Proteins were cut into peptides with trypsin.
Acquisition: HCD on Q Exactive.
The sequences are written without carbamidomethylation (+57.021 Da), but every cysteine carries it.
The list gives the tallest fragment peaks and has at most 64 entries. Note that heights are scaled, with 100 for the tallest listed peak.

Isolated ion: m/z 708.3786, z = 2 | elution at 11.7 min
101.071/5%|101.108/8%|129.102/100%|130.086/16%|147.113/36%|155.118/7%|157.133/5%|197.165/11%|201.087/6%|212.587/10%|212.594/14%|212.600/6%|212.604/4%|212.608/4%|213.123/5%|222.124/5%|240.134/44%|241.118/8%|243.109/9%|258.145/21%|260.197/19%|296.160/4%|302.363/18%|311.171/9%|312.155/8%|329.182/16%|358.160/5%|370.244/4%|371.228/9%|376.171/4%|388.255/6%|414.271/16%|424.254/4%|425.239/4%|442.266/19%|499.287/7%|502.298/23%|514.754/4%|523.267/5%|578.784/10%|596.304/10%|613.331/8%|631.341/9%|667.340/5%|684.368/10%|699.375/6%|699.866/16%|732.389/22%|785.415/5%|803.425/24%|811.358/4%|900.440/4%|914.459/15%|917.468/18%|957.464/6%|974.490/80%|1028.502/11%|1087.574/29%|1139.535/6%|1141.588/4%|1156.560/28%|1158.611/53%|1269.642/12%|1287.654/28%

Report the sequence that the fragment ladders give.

A neutral mass of 1414.743 Da follows from the precursor at m/z 708.3786 with charge 2+.

y-ion ladder, read starting at the C-terminus, from H2O plus a proton (19.018):
y1 147.113: +128.095 = K
y2 260.197: +113.084 = L/I
y3 388.255: +128.058 = Q
y4 502.298: +114.043 = N
y5 631.341: +129.043 = E
y6 732.389: +101.048 = T
y7 803.425: +71.036 = A
y8 917.468: +114.043 = N
y9 974.490: +57.022 = G
y10 1087.574: +113.084 = L/I
y11 1158.611: +71.037 = A
y12 1287.654: +129.043 = E
Last y ion to whole peptide (MH+): 128.10 = K

b series, read from the N-terminus, starting from a proton (1.007):
b2 258.145: +257.138 = possibly E + K, or R + T (order not shown)
b3 329.182: +71.037 = A
b4 442.266: +113.084 = L/I
b5 499.287: +57.021 = G
b6 613.331: +114.044 = N
b7 684.368: +71.037 = A
b8 785.415: +101.047 = T
b9 914.459: +129.044 = E
b10 1028.502: +114.043 = N
b11 1156.560: +128.058 = Q
b12 1269.642: +113.082 = L/I
Between the last b ion and the whole peptide (MH+ - H2O): 128.10 = K

Peptide matched to the spectrum: KEALGNATENQIK, computed mass 1414.742 Da. Telling L from I takes more than these masses.

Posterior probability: 0.99
Fragment annotation: 101.071 (Q immonium); 101.108 (a(1)); 129.102 (y(1)-H2O); 130.086 (y(1)-NH3); 147.113 (y(1)); 201.087 (int. EA); 240.134 (b(2)-H2O); 241.118 (b(2)-NH3); 243.109 (int. NQ); 258.145 (b(2)); 260.197 (y(2)); 311.171 (b(3)-H2O); 312.155 (b(3)-NH3); 329.182 (b(3)); 370.244 (y(3)-H2O); 371.228 (y(3)-NH3); 388.255 (y(3)); 414.271 (a(4)); 424.254 (b(4)-H2O); 425.239 (b(4)-NH3); 442.266 (b(4)); 499.287 (b(5)); 502.298 (y(4)); 514.754 (b(10)++); 578.784 (b(11)++); 596.304 (b(6)-NH3); 613.331 (b(6)); 631.341 (y(5)); 667.340 (b(7)-NH3); 684.368 (b(7)); 699.375 (precursor-H2O++); 699.866 (precursor-NH3++); 732.389 (y(6)); 785.415 (b(8)); 803.425 (y(7)); 900.440 (y(8)-NH3); 914.459 (b(9)); 917.468 (y(8)); 957.464 (y(9)-NH3); 974.490 (y(9)); 1028.502 (b(10)); 1087.574 (y(10)); 1139.535 (b(11)-NH3); 1141.588 (y(11)-NH3); 1156.560 (b(11)); 1158.611 (y(11)); 1269.642 (b(12)); 1287.654 (y(12))